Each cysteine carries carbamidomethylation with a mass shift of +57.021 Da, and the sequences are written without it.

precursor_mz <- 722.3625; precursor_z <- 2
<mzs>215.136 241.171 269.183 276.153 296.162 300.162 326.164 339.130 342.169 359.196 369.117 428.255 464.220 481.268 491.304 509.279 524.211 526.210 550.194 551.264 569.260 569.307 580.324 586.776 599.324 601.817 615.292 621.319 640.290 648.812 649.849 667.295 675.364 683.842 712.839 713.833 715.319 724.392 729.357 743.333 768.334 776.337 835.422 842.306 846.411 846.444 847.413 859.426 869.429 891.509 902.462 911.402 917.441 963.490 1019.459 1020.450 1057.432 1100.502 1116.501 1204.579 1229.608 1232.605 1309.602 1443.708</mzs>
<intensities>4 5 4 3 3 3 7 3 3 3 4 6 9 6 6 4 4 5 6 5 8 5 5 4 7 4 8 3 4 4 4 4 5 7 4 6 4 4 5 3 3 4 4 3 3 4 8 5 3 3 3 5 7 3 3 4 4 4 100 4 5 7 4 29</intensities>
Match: TLIPCYEEYKK [90%]
Share of listed intensity explained: 31%
Protein match: Integrin alpha-9 (ITGA9, Q13797)
Taxon: Homo sapiens
Neutral mass: 1442.710 Da
Fragment annotation: b(2) at 215.14, y(9) 2+ at 615.29, internal-PCYEEY at 842.31, y(6) at 859.43, y(7) at 1019.46, y(8) at 1116.50, y(9) at 1229.61

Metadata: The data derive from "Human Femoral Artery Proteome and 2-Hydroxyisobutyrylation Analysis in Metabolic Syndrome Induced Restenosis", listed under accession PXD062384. Organism: Homo sapiens. Proteolysis was carried out with trypsin. Instrument for these spectra: timsTOF Pro. These are deconvoluted peaks, so an ion of higher charge, the precursor included, can appear at its 1+ m/z.